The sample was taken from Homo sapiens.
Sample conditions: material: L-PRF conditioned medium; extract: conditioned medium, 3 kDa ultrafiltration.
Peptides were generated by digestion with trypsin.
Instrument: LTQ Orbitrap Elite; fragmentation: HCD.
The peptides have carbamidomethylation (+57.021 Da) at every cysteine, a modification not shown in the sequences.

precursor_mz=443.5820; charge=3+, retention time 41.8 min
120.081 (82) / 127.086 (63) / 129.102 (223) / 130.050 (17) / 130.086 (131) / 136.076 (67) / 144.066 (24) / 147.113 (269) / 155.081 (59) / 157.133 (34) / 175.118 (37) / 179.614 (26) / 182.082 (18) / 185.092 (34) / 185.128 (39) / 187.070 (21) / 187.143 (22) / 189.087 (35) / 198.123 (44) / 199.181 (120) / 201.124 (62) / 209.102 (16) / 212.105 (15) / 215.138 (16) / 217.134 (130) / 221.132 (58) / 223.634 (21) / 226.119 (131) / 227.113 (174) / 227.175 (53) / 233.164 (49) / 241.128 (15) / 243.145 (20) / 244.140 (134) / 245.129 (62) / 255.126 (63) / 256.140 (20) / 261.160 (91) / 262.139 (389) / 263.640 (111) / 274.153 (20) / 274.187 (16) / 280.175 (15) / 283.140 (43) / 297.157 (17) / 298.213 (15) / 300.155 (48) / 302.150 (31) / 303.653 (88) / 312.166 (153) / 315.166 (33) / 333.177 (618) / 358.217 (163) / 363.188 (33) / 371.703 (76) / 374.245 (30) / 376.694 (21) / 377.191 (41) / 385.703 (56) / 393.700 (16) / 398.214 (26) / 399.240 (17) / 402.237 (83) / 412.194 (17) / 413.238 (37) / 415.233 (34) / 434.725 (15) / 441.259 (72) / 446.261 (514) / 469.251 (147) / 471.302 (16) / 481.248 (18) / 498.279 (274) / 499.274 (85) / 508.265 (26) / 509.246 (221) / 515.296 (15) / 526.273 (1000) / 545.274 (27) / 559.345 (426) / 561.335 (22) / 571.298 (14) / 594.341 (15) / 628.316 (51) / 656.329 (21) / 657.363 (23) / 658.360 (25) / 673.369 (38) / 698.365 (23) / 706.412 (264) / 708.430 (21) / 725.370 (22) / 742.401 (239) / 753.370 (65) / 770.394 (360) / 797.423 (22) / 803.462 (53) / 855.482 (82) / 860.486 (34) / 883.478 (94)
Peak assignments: y1 +K (147.113), y2 +D (262.139), y3 +A (333.177), y4 +I (446.261), y4++ (223.634), y5 +L (559.345), y5++ (280.175), y6 +F (706.412), y7 +P (803.462), y7++ (402.237), y8 +G (860.486), b2 +SR (244.140), b4 +PQ (469.251), b5 +G (526.273), b5++ (263.640), b6++ +P (312.166), b7 +F (770.394), b7++ (385.703), b8 +L (883.478), y1-H2O (129.102), y1-NH3 (130.086), y3-H2O (315.166), b2-NH3 (227.113), b5-H2O (508.265), b5-NH3 (509.246), b5-NH3++ (255.126), b6-NH3++ (303.653), b7-NH3 (753.370), b7-H2O++ (376.694), b7-NH3++ (377.191), a4 (441.259), a5 (498.279), a7 (742.401), a8 (855.482), internal GP-CO (127.086), internal GP (155.081), internal IA-CO (157.133), internal IA (185.128), internal AD (187.070), internal PQ-CO (198.123), internal LI-CO (199.181), internal PF-CO (217.134), internal PQ (226.119), internal LI (227.175), internal FL-CO (233.164), internal PF (245.129), internal FL (261.160), internal PQG (283.140), internal LIA (298.213), internal IAD (300.155), internal GPF (302.150), internal FLI (374.245), internal LIAD (413.238), internal GPFL (415.233), internal PFLIAD (657.363), imm(F) (120.081)
Best candidate: SRPQGPFLIADK [0.99]
Chemical formula: C60H97N17O17
Theoretical neutral mass: 1327.7248 Da
Precursor mass error: -0.5 ppm
Explained intensity: 85%
Bond coverage: 9 of 11
Protein: Matrix metalloproteinase-9 (MMP9, P14780)
Position in protein: 548-559
Residues the ladder does not order: S1-R2, P3-Q4